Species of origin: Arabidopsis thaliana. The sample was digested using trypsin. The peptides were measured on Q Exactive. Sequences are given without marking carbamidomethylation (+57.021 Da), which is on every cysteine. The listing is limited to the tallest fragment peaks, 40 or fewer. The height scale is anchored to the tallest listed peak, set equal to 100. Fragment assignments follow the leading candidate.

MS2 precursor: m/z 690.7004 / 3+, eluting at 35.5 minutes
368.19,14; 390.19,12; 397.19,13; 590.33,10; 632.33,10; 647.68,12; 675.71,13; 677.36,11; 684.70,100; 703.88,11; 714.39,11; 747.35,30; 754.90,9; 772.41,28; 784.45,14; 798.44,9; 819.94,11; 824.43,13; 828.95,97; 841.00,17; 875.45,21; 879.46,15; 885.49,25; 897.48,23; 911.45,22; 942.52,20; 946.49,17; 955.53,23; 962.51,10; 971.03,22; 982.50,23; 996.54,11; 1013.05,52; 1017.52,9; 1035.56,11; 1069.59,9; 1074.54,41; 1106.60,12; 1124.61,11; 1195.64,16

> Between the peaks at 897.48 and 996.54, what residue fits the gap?
It works out to 99.06, which fits valine (V) (residue mass 99.07).

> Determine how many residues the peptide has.
Peptide length = 19 residues.

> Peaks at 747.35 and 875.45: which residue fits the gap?
Peak-to-peak difference 128.10; matches lysine (K), residue mass 128.09.

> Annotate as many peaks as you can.
  632.33 y5
  647.68 y18^3+
  684.70 precursor-H2O^3+
  747.35 y6
  772.41 y14^2+
  819.94 y15-H2O^2+
  828.95 y15^2+
  875.45 y7
  879.46 b8-H2O
  885.49 y16^2+
  897.48 b8
  942.52 y17^2+
  946.49 y8
  962.51 b18^2+
  971.03 y18^2+
  996.54 b9
  1017.52 y9
  1035.56 b10-H2O
  1074.54 y10
  1106.60 b11-H2O
  1124.61 b11
  1195.64 b12

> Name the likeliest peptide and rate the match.
EGNIIDRVVGAAKDEINEK
Reliability: confident
Other candidates: -